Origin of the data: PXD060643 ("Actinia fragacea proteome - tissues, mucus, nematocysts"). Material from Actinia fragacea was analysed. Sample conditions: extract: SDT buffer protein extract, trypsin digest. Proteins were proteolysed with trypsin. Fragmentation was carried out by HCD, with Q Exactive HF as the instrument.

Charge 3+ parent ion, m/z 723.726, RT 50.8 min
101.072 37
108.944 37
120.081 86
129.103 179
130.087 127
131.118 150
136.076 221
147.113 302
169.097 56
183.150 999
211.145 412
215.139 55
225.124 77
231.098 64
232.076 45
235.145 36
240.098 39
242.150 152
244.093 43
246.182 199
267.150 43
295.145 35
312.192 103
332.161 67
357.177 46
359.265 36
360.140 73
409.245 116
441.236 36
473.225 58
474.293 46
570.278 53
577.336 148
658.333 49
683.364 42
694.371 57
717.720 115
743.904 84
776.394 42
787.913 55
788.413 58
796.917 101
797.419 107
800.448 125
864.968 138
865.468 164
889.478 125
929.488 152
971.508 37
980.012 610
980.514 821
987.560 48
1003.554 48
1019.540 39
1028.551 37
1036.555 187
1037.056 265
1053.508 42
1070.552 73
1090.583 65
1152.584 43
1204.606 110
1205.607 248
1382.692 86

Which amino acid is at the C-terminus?
That is lysine (K).

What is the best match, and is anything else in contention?
PLTEELVNIRDPTNPAYVK
How sure: confident

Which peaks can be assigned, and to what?
183.150: a2 | 980.514: y17^2 M+1 | 980.012: y17^2 | 211.145: b2 | 147.113: y1 | 1037.056: y18^2 M+1 | 136.076: immonium Y | 246.182: y2 | 1036.555: y18^2 | 129.103: y1-H2O | 865.468: y15^2 M+1 | 929.488: y16^2 | 577.336: y5 | 864.968: y15^2 | 130.087: y1-NH3 | 800.448: y14^2 | 889.478: y8 | 409.245: y3 | 717.720: parent-H2O^3 | 797.419: b14^2 M+1 | 312.192: b3 | 796.917: b14^2 | 743.904: y13^2 | 360.140: int. TEE | 332.161: int. PAY | 231.098: int. TE | 788.413: b14-H2O^2 M+1 | 473.225: int. LTEE | 694.371: y12^2 | 169.097: int. PA | 215.139: int. LT | 787.913: b14-H2O^2 | 570.278: b5 | 683.364: b6 | 971.508: y17-NH3^2 | 441.236: b4

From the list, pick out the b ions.
b2, b3, b4, b5, b6 and b14.

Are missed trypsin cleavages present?
The count is 1, after R10.